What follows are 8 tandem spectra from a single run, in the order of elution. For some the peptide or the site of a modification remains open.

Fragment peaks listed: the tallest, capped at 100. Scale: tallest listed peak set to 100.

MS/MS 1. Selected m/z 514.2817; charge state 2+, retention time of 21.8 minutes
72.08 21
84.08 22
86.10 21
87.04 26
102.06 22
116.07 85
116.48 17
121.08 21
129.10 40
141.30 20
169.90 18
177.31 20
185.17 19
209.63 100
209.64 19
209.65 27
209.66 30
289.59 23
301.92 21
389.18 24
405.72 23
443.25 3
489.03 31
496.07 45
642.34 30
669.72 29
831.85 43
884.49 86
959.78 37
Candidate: no peptide assigned

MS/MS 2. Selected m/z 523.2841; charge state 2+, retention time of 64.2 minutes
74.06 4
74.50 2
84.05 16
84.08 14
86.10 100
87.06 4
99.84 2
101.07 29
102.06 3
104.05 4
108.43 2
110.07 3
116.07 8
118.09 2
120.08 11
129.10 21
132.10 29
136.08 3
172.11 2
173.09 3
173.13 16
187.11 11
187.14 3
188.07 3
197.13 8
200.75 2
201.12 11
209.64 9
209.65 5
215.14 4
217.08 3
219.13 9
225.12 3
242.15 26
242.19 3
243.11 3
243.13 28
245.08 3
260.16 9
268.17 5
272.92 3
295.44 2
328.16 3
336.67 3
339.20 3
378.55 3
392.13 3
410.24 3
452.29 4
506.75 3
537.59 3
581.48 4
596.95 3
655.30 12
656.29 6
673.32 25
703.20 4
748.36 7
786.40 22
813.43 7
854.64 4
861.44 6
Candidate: no reliable match

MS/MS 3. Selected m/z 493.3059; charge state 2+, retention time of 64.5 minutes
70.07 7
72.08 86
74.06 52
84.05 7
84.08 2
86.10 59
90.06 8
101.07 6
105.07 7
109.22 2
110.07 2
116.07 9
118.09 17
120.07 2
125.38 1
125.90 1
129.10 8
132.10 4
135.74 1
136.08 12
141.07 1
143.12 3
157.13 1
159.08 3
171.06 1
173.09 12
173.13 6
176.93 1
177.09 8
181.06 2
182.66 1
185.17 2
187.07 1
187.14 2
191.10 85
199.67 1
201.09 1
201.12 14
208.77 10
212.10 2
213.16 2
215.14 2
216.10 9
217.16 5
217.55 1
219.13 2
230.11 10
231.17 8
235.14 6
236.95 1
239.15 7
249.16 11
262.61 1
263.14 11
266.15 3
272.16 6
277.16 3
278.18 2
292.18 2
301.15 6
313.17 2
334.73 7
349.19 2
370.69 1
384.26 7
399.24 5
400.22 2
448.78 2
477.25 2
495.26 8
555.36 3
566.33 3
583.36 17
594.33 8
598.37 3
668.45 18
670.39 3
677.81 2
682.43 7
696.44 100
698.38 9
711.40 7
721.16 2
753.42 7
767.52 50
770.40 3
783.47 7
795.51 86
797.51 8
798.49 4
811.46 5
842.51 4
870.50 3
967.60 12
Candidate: no confident match

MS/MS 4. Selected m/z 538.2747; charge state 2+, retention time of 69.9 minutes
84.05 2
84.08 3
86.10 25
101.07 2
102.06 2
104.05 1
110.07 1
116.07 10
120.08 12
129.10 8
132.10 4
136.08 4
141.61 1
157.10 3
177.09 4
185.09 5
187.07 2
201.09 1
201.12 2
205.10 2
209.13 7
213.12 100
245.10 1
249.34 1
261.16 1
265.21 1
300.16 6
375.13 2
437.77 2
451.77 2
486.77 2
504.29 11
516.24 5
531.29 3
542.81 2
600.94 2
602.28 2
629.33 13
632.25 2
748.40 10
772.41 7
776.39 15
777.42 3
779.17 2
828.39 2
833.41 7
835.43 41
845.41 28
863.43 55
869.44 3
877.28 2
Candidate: RETELFSPP, probability 95%
Modifications: none
Matched intensity: 77%
Protein: tRNA (guanine(37)-N(1))-methyltransferase (TRMT5, Q32P41)
Location: 68-76
Species: Homo sapiens
Peak assignments:
* 84.05 = imm. E-H2O
* 86.10 = imm. L/I
* 102.06 = imm. E
* 116.07 = y1+
* 120.08 = imm. F
* 157.10 = int(SP-CO)
* 185.09 = int(SP)
* 213.12 = y2+
* 261.16 = int(LF)
* 300.16 = y3+
* 516.24 = b4+
* 629.33 = b5+
* 748.40 = a6+
* 776.39 = b6+
* 835.43 = a7+
* 845.41 = b7-H2O+
* 863.43 = b7+

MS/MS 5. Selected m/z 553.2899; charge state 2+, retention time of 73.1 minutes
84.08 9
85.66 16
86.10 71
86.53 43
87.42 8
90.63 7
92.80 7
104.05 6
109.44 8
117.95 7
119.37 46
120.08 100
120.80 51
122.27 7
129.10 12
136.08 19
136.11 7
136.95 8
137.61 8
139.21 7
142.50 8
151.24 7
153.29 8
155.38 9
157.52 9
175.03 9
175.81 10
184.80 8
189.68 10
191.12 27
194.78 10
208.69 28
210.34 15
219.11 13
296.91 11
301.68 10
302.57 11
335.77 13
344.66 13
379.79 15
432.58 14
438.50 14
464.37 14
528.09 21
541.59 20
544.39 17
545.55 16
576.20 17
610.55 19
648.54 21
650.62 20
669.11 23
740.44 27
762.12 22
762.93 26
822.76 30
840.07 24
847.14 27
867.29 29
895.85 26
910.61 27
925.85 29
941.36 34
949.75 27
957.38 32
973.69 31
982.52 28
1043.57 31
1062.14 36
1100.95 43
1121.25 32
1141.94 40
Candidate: none found

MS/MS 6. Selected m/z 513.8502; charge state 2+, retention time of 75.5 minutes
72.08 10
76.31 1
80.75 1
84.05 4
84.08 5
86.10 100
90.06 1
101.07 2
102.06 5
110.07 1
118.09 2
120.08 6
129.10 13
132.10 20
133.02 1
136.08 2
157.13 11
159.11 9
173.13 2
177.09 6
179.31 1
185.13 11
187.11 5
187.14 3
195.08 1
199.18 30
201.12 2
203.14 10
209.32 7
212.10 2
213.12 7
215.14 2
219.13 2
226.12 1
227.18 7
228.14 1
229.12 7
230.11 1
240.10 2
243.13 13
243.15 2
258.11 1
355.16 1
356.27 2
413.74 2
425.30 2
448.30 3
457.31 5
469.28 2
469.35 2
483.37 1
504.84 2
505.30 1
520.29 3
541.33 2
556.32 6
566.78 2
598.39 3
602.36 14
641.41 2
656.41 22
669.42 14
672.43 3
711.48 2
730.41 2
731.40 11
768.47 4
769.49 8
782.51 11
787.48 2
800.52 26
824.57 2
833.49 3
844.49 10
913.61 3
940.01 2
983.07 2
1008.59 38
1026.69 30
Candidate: ILKKVLEAL, probability 90%
Modifications: none
Matched intensity: 53%
Peak assignments:
* 72.08 = imm. V
* 84.05 = imm. E-H2O
* 84.08 = imm. K-NH3
* 86.10 = imm. L/I
* 102.06 = imm. E
* 132.10 = y1+
* 185.13 = y2-H2O+
* 199.18 = a2+
* 203.14 = y2+
* 215.14 = int(LE-CO)
* 227.18 = b2+
* 243.13 = int(LE)
* 356.27 = int(KKV)
* 448.30 = b8++
* 457.31 = y8++
* 469.35 = int(LKKV)
* 483.37 = b4+
* 672.43 = y6+
* 782.51 = y7-H2O+
* 800.52 = y7+
* 824.57 = b7+
* 913.61 = y8+
* 1026.69 = p+

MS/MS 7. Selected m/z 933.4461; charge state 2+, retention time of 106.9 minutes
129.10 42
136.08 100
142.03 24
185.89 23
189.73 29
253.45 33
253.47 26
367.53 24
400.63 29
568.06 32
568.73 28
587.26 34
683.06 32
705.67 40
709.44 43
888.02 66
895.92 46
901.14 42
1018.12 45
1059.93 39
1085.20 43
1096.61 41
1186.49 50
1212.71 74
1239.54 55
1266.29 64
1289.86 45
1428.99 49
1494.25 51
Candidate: none found

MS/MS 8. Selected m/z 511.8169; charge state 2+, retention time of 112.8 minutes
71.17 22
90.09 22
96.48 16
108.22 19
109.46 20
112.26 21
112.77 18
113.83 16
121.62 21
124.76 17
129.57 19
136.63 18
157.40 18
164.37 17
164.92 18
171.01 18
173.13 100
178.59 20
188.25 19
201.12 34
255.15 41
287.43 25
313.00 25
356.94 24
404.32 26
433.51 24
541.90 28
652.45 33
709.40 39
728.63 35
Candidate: no reliable match

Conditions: Material from Homo sapiens was analysed. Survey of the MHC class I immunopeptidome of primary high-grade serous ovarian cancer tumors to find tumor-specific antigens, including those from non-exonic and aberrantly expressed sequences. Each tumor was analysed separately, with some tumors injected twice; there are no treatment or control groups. Experimental condition: material: ovarian tumor tissue; clinical group: high-grade serous ovarian carcinoma; extract: MHC class I immunoprecipitated peptides (W6/32). Data were acquired on peptides that had not been treated with a protease. Analysis was carried out on Q Exactive HF.